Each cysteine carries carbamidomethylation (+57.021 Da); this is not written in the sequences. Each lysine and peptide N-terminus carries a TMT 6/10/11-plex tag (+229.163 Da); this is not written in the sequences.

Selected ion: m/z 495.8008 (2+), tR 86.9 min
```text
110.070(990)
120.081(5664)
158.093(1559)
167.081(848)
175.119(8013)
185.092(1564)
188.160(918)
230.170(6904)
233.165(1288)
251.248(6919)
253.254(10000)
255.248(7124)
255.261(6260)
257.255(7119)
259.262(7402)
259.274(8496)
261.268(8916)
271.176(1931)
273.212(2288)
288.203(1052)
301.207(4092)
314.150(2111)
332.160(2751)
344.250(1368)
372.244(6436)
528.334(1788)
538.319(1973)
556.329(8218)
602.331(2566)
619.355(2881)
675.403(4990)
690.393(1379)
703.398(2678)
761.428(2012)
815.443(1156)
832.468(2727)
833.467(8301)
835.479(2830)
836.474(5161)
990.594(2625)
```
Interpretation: AAPSFIR
Estimated probability: 0.98
Other contenders: none close
Mods: only the fixed ones
Theoretical neutral mass: 989.5861 Da
Mass error: +0.9 ppm
Matched intensity: 45%
Backbone bonds with an ion: 5 of 6
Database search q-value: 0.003
Protein: Hemicentin (MGAL_10B047027, A0A8B6FU41)
Location: 2447-2453
Neutral mass: 989.587 Da
Residues whose order the peaks leave open: P3-S4
Explained peaks: y(1) 175.12, y(2) 288.20, y(5) 619.36, y(6) 690.39, b(1) 301.21, b(2) 372.24, b(4) 556.33, b(5) 703.40, y(1)-NH3 158.09, y(2)-NH3 271.18, y(5)-NH3 602.33, b(4)-H2O 538.32, a(1) 273.21, a(2) 344.25, a(4) 528.33, a(5) 675.40, p 990.59, int(PSF-H2O) 314.15, int(PSF) 332.16, F immonium 120.08, intact tag 230.17

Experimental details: The biological material was derived from Mytilus galloprovincialis. Recorded for this sample: material: oocytes; multiplexed conditions: seawater control, DMSO 1.5 M, ethylene glycol 1.5 M, each cryoprotectant with flash freezing or monitored slow freezing; fraction: 6. The protease here was trypsin. For these measurements the instrument was LTQ Orbitrap Elite.